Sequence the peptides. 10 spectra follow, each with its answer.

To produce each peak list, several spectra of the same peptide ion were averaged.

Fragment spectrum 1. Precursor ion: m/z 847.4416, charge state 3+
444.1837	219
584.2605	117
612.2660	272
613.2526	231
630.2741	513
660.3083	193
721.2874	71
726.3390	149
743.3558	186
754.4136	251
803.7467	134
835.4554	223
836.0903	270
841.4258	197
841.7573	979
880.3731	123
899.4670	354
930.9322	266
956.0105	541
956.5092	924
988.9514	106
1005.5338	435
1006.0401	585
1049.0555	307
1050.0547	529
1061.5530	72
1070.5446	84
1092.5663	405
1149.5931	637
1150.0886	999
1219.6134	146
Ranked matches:
1) NQNSSVIQYIQVHQDDAILNIK, 0.90
Matched intensity: 75%
Interpreted peaks:
444.1837	219	b(4)
584.2605	117	?
612.2660	272	b(6)-H2O
613.2526	231	b(6)-NH3
630.2741	513	b(6)
660.3083	193	?
721.2874	71	?
726.3390	149	b(7)-NH3
743.3558	186	b(7)
754.4136	251	?
803.7467	134	?
835.4554	223	?
836.0903	270	?
841.4258	197	precursor-H2O+++
841.7573	979	precursor-NH3+++
880.3731	123	?
899.4670	354	y(15)++
930.9322	266	?
956.0105	541	y(16)++
956.5092	924	y(16)++ isotope
988.9514	106	?
1005.5338	435	y(17)++
1006.0401	585	y(17)++ isotope
1049.0555	307	y(18)++
1050.0547	529	?
1061.5530	72	?
1070.5446	84	?
1092.5663	405	y(19)++
1149.5931	637	y(20)++
1150.0886	999	y(20)++ isotope
1219.6134	146	?

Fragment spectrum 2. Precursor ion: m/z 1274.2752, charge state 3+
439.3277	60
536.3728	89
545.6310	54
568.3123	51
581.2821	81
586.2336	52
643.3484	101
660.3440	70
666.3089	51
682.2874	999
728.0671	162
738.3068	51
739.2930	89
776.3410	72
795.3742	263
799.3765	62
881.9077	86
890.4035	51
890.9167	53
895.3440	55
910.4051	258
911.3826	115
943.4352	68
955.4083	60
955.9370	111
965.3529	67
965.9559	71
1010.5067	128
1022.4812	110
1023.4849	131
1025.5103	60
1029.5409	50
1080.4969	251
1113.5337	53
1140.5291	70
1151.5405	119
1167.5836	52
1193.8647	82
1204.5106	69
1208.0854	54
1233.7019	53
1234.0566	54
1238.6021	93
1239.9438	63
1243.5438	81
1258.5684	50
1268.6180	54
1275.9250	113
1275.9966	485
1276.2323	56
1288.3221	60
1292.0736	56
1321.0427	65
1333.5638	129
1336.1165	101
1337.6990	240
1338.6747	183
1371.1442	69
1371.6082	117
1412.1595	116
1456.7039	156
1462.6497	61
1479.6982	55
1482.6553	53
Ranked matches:
1) LLGPEGQESVLDVPEDSYILDAAEEAGLDLPYSC[Carbamidomethyl]R, 0.90
Matched intensity: 42%
Interpreted peaks:
439.3277	60	?
536.3728	89	?
545.6310	54	?
568.3123	51	?
581.2821	81	?
586.2336	52	?
643.3484	101	?
660.3440	70	?
666.3089	51	?
682.2874	999	y(5)
728.0671	162	?
738.3068	51	?
739.2930	89	?
776.3410	72	y(14)++
795.3742	263	y(6)
799.3765	62	?
881.9077	86	y(16)-NH3++
890.4035	51	y(16)++
890.9167	53	y(16)++ isotope
895.3440	55	?
910.4051	258	y(7)
911.3826	115	?
943.4352	68	?
955.4083	60	?
955.9370	111	?
965.3529	67	?
965.9559	71	?
1010.5067	128	b(10)
1022.4812	110	?
1023.4849	131	y(8)
1025.5103	60	?
1029.5409	50	?
1080.4969	251	y(9)
1113.5337	53	?
1140.5291	70	?
1151.5405	119	y(10)
1167.5836	52	?
1193.8647	82	?
1204.5106	69	?
1208.0854	54	?
1233.7019	53	?
1234.0566	54	y(22)-NH3++
1238.6021	93	b(12)
1239.9438	63	?
1243.5438	81	?
1258.5684	50	?
1268.6180	54	precursor-NH3+++
1275.9250	113	?
1275.9966	485	?
1276.2323	56	?
1288.3221	60	?
1292.0736	56	y(23)++
1321.0427	65	?
1333.5638	129	?
1336.1165	101	?
1337.6990	240	b(13)
1338.6747	183	?
1371.1442	69	?
1371.6082	117	?
1412.1595	116	?
1456.7039	156	?
1462.6497	61	y(13)-H2O
1479.6982	55	?
1482.6553	53	?

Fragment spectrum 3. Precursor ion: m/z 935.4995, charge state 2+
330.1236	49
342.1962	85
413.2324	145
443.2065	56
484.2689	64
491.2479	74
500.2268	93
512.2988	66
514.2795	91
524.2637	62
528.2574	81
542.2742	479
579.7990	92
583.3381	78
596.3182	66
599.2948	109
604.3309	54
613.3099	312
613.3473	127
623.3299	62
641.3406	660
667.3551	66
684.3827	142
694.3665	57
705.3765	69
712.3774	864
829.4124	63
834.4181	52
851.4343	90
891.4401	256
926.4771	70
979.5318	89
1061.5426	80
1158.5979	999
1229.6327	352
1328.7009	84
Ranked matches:
1) LVEAEVAPGLGETLASGTR, 0.99
Matched intensity: 83%
Interpreted peaks:
330.1236	49	internal EAE
342.1962	85	b(3)
413.2324	145	b(4)
443.2065	56	?
484.2689	64	?
491.2479	74	y(5)
500.2268	93	?
512.2988	66	?
514.2795	91	a(5)
524.2637	62	b(5)-H2O
528.2574	81	?
542.2742	479	b(5)
579.7990	92	y(12)++
583.3381	78	?
596.3182	66	?
599.2948	109	?
604.3309	54	y(6)
613.3099	312	?
613.3473	127	a(6)
623.3299	62	b(6)-H2O
641.3406	660	b(6)
667.3551	66	?
684.3827	142	a(7)
694.3665	57	b(7)-H2O
705.3765	69	y(7)
712.3774	864	b(7)
829.4124	63	y(17)++
834.4181	52	y(8)
851.4343	90	?
891.4401	256	y(9)
926.4771	70	precursor-H2O++
979.5318	89	b(10)
1061.5426	80	y(11)
1158.5979	999	y(12)
1229.6327	352	y(13)
1328.7009	84	y(14)

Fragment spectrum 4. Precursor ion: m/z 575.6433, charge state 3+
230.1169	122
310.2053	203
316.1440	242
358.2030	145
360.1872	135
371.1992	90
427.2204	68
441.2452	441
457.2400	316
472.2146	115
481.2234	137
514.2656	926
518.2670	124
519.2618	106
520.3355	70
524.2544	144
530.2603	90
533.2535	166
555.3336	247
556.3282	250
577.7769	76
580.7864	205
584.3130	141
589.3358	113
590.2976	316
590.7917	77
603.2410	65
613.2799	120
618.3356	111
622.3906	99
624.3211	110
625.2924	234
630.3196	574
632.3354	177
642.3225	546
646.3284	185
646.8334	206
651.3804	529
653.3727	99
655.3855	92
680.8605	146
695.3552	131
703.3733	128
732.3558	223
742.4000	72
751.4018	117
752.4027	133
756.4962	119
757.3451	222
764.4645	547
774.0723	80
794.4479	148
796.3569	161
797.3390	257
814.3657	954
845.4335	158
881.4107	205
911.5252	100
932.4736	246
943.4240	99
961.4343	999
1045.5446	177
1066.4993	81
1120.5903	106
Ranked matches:
1) PLVMLPIFGDQGPNAR, 0.98
Matched intensity: 52%
Interpreted peaks:
230.1169	122	?
310.2053	203	b(3)
316.1440	242	?
358.2030	145	internal PIF
360.1872	135	y(3)
371.1992	90	?
427.2204	68	?
441.2452	441	b(4)
457.2400	316	y(4)
472.2146	115	y(9)-H2O++
481.2234	137	y(9)++
514.2656	926	y(5)
518.2670	124	?
519.2618	106	?
520.3355	70	?
524.2544	144	?
530.2603	90	?
533.2535	166	?
555.3336	247	?
556.3282	250	?
577.7769	76	y(11)-NH3++
580.7864	205	?
584.3130	141	?
589.3358	113	?
590.2976	316	?
590.7917	77	?
603.2410	65	?
613.2799	120	?
618.3356	111	?
622.3906	99	?
624.3211	110	?
625.2924	234	y(6)-NH3
630.3196	574	?
632.3354	177	?
642.3225	546	y(6)
646.3284	185	?
646.8334	206	?
651.3804	529	b(6)
653.3727	99	?
655.3855	92	?
680.8605	146	?
695.3552	131	?
703.3733	128	?
732.3558	223	?
742.4000	72	?
751.4018	117	?
752.4027	133	?
756.4962	119	?
757.3451	222	y(7)
764.4645	547	b(7)
774.0723	80	?
794.4479	148	?
796.3569	161	y(8)-H2O
797.3390	257	y(8)-NH3
814.3657	954	y(8)
845.4335	158	?
881.4107	205	?
911.5252	100	b(8)
932.4736	246	?
943.4240	99	y(9)-H2O
961.4343	999	y(9)
1045.5446	177	?
1066.4993	81	?
1120.5903	106	?

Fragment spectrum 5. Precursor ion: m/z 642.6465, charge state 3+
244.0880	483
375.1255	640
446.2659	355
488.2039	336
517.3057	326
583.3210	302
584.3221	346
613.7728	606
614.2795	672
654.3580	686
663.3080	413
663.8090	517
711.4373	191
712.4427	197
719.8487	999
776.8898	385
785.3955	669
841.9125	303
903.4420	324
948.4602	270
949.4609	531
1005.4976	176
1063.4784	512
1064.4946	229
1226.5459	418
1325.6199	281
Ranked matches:
1) NEMILVYDYMAHGTLR, 0.99
Matched intensity: 78%
Interpreted peaks:
244.0880	483	b(2)
375.1255	640	b(3)
446.2659	355	y(4)
488.2039	336	b(4)
517.3057	326	?
583.3210	302	y(5)
584.3221	346	?
613.7728	606	y(10)++
614.2795	672	y(10)++ isotope
654.3580	686	y(6)
663.3080	413	y(11)++
663.8090	517	y(11)++ isotope
711.4373	191	?
712.4427	197	?
719.8487	999	y(12)++
776.8898	385	?
785.3955	669	y(7)
841.9125	303	y(14)++
903.4420	324	?
948.4602	270	y(8)
949.4609	531	?
1005.4976	176	?
1063.4784	512	y(9)
1064.4946	229	y(9) isotope
1226.5459	418	y(10)
1325.6199	281	y(11)

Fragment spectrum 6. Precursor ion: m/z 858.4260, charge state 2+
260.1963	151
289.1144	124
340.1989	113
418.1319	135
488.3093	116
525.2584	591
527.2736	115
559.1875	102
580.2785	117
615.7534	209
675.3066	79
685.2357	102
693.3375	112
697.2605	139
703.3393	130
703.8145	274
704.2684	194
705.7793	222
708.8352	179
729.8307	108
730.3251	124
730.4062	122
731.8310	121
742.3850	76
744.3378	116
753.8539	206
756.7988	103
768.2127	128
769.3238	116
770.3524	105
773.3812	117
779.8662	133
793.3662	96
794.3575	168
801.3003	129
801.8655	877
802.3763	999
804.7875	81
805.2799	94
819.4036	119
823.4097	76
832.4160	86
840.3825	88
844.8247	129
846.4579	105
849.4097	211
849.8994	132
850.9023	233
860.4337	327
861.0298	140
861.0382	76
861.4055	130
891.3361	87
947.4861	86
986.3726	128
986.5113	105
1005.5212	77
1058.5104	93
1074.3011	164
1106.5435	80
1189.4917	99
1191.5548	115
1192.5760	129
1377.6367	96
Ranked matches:
1) LPQGESSASENENLLK, 0.90
Matched intensity: 37%
Interpreted peaks:
260.1963	151	y(2)
289.1144	124	?
340.1989	113	?
418.1319	135	?
488.3093	116	?
525.2584	591	b(5)
527.2736	115	?
559.1875	102	?
580.2785	117	?
615.7534	209	?
675.3066	79	?
685.2357	102	?
693.3375	112	?
697.2605	139	?
703.3393	130	?
703.8145	274	?
704.2684	194	?
705.7793	222	?
708.8352	179	?
729.8307	108	?
730.3251	124	?
730.4062	122	y(6)
731.8310	121	?
742.3850	76	?
744.3378	116	y(14)-H2O++
753.8539	206	?
756.7988	103	?
768.2127	128	?
769.3238	116	?
770.3524	105	b(8)
773.3812	117	?
779.8662	133	?
793.3662	96	y(15)-NH3++
794.3575	168	?
801.3003	129	?
801.8655	877	y(15)++
802.3763	999	y(15)++ isotope
804.7875	81	?
805.2799	94	?
819.4036	119	?
823.4097	76	?
832.4160	86	?
840.3825	88	b(9)-NH3
844.8247	129	?
846.4579	105	?
849.4097	211	precursor-H2O++
849.8994	132	precursor-NH3++
850.9023	233	?
860.4337	327	?
861.0298	140	?
861.0382	76	?
861.4055	130	?
891.3361	87	?
947.4861	86	?
986.3726	128	?
986.5113	105	?
1005.5212	77	?
1058.5104	93	?
1074.3011	164	?
1106.5435	80	?
1189.4917	99	?
1191.5548	115	y(11)
1192.5760	129	y(11) isotope
1377.6367	96	y(13)

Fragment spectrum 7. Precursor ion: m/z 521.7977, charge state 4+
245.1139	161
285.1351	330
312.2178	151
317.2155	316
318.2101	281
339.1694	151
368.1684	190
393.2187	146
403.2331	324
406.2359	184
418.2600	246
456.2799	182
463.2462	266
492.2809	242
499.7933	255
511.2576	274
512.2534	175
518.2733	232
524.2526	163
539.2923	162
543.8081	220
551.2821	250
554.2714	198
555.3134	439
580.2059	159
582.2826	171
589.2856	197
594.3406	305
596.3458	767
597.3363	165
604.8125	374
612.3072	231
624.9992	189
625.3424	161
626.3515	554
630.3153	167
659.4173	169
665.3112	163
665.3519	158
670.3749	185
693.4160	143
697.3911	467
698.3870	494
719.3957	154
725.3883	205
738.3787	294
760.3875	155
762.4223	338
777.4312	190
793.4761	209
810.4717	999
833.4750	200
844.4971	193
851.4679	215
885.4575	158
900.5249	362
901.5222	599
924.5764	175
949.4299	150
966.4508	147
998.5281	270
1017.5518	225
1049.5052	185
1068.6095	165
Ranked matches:
1) LVVHFPSAFYILAAHSLAK, 0.99
Matched intensity: 32%
Interpreted peaks:
245.1139	161	?
285.1351	330	?
312.2178	151	b(3)
317.2155	316	?
318.2101	281	?
339.1694	151	?
368.1684	190	?
393.2187	146	internal LAAH
403.2331	324	?
406.2359	184	?
418.2600	246	y(4)
456.2799	182	?
463.2462	266	?
492.2809	242	?
499.7933	255	?
511.2576	274	?
512.2534	175	?
518.2733	232	?
524.2526	163	?
539.2923	162	?
543.8081	220	y(10)++
551.2821	250	?
554.2714	198	?
555.3134	439	y(5)
580.2059	159	?
582.2826	171	?
589.2856	197	?
594.3406	305	?
596.3458	767	b(5)
597.3363	165	?
604.8125	374	?
612.3072	231	?
624.9992	189	?
625.3424	161	?
626.3515	554	y(6)
630.3153	167	?
659.4173	169	?
665.3112	163	?
665.3519	158	?
670.3749	185	?
693.4160	143	?
697.3911	467	y(7)
698.3870	494	?
719.3957	154	?
725.3883	205	?
738.3787	294	?
760.3875	155	?
762.4223	338	b(7)-H2O
777.4312	190	?
793.4761	209	?
810.4717	999	y(8)
833.4750	200	b(8)-H2O
844.4971	193	?
851.4679	215	b(8)
885.4575	158	?
900.5249	362	?
901.5222	599	?
924.5764	175	?
949.4299	150	?
966.4508	147	?
998.5281	270	b(9)
1017.5518	225	?
1049.5052	185	?
1068.6095	165	y(10)-H2O

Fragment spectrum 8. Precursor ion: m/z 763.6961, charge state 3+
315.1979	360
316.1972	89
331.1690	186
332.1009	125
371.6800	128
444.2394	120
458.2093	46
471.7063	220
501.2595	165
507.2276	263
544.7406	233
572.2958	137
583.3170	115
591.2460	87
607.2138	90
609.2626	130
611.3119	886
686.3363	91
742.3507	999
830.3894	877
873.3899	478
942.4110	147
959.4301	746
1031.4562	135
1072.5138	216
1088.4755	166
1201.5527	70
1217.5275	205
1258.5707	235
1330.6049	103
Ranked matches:
1) M[Oxidation]GIN[Deamidated]PIVMSAGELESGNAGEPAK, 0.95
Matched intensity: 59%
Interpreted peaks:
315.1979	360	y(3)
316.1972	89	y(3) isotope
331.1690	186	?
332.1009	125	?
371.6800	128	?
444.2394	120	y(4)
458.2093	46	?
471.7063	220	y(10)-NH3++
501.2595	165	y(5)
507.2276	263	?
544.7406	233	?
572.2958	137	y(6)
583.3170	115	?
591.2460	87	?
607.2138	90	?
609.2626	130	?
611.3119	886	?
686.3363	91	y(7)
742.3507	999	precursor-CH4SO+++
830.3894	877	y(9)
873.3899	478	?
942.4110	147	?
959.4301	746	y(10)
1031.4562	135	?
1072.5138	216	y(11)
1088.4755	166	?
1201.5527	70	y(12)
1217.5275	205	b(12)
1258.5707	235	y(13)
1330.6049	103	b(13)

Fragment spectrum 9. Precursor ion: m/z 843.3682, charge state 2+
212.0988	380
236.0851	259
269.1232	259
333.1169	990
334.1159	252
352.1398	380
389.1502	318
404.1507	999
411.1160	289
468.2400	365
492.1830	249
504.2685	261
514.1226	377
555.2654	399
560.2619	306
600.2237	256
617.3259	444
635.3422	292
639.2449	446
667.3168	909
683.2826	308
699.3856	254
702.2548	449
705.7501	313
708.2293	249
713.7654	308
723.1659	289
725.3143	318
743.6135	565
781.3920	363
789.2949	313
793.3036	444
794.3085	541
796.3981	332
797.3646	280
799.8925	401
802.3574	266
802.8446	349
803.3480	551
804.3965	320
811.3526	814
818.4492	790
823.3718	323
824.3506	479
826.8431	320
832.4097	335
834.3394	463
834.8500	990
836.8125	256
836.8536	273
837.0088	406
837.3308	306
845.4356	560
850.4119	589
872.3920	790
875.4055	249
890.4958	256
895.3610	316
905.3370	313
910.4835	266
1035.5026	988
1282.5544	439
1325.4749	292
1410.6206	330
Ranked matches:
1) M[Oxidation]QGAC[Carbamidomethyl]SGC[Carbamidomethyl]PSSSVTLK, 0.90
Matched intensity: 32%
Interpreted peaks:
212.0988	380	b(2)-CH4SO
236.0851	259	?
269.1232	259	b(3)-CH4SO
333.1169	990	b(3)
334.1159	252	b(3) isotope
352.1398	380	?
389.1502	318	?
404.1507	999	b(4)
411.1160	289	?
468.2400	365	?
492.1830	249	?
504.2685	261	?
514.1226	377	?
555.2654	399	?
560.2619	306	?
600.2237	256	?
617.3259	444	y(6)-NH3
635.3422	292	?
639.2449	446	?
667.3168	909	?
683.2826	308	?
699.3856	254	?
702.2548	449	?
705.7501	313	?
708.2293	249	b(7)
713.7654	308	?
723.1659	289	?
725.3143	318	?
743.6135	565	?
781.3920	363	?
789.2949	313	?
793.3036	444	?
794.3085	541	?
796.3981	332	?
797.3646	280	?
799.8925	401	?
802.3574	266	?
802.8446	349	?
803.3480	551	?
804.3965	320	?
811.3526	814	precursor-CH4SO++
818.4492	790	y(8)
823.3718	323	?
824.3506	479	?
826.8431	320	?
832.4097	335	?
834.3394	463	precursor-H2O++
834.8500	990	precursor-NH3++
836.8125	256	?
836.8536	273	?
837.0088	406	?
837.3308	306	?
845.4356	560	?
850.4119	589	?
872.3920	790	?
875.4055	249	?
890.4958	256	?
895.3610	316	?
905.3370	313	?
910.4835	266	?
1035.5026	988	y(10)
1282.5544	439	y(12)
1325.4749	292	b(13)
1410.6206	330	y(14)

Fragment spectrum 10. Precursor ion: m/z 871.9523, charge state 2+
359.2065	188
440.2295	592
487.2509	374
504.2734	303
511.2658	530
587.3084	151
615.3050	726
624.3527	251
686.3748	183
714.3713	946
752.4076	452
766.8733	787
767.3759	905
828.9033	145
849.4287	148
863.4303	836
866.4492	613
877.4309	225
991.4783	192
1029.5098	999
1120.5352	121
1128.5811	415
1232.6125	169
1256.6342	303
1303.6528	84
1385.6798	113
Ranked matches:
1) PIFEQVYNQLAHQR, 0.99
Matched intensity: 93%
Interpreted peaks:
359.2065	188	?
440.2295	592	y(3)
487.2509	374	b(4)
504.2734	303	?
511.2658	530	y(4)
587.3084	151	a(5)
615.3050	726	b(5)
624.3527	251	y(5)
686.3748	183	a(6)
714.3713	946	b(6)
752.4076	452	y(6)
766.8733	787	y(12)++
767.3759	905	y(12)++ isotope
828.9033	145	?
849.4287	148	y(7)-NH3
863.4303	836	precursor-NH3++
866.4492	613	y(7)
877.4309	225	b(7)
991.4783	192	b(8)
1029.5098	999	y(8)
1120.5352	121	?
1128.5811	415	y(9)
1232.6125	169	b(10)
1256.6342	303	y(10)
1303.6528	84	b(11)
1385.6798	113	y(11)

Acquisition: In terms of species, the sample is from Zea mays. Frag. method: CID.